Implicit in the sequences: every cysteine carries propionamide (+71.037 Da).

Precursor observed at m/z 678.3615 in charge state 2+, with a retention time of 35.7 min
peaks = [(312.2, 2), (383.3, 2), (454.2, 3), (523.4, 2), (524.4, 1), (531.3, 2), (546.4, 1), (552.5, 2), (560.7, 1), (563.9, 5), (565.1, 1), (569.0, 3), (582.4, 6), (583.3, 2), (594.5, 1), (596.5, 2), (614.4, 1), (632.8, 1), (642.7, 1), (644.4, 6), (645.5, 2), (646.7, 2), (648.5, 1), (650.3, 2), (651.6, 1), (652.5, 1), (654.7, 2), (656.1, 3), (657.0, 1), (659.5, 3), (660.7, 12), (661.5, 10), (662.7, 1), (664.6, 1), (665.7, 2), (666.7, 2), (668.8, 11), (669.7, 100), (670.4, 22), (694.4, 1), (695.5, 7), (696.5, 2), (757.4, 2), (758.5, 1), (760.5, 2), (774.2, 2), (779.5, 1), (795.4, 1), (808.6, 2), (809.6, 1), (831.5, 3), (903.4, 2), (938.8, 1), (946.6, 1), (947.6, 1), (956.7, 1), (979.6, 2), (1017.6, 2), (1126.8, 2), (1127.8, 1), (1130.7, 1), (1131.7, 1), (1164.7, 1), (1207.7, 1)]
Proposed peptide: QTFGNIIQAAHR - 0.99
Monoisotopic mass: 1354.7106 Da | Precursor error: -1.6 ppm | Backbone bonds with an ion: 5 of 11 | Measured neutral mass: 1354.708 Da | Residues whose order the peaks leave open: Q1-T2, G4-I6, A9-R12
Annotation: 454.2 y4, 582.4 y5, 695.5 y6, 979.6 y9, 563.9 y10(2+), 531.3 b5-17, 644.4 b6-17, 757.4 b7-17, 669.7 precursor-18(2+), 583.3 y5 iso1, 645.5 b6-17 iso1, 696.5 y6 iso1, 758.5 b7-17 iso1

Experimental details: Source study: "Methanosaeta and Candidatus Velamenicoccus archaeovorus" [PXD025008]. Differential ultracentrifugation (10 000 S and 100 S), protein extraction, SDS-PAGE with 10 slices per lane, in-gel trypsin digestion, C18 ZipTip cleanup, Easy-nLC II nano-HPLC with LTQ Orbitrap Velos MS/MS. Sample conditions: run type: fraction series; organism: Methanosaeta and Candidatus Velamenicoccus archaeovorus (enrichment culture); material: cells; medium: methanogenic medium with limonene as carbon source; fraction: gel slice 10. The digest was prepared with trypsin. MS instrument: LTQ Orbitrap Velos | fragmentation: CID. The fragment scans are low resolution (about ±0.5 m/z).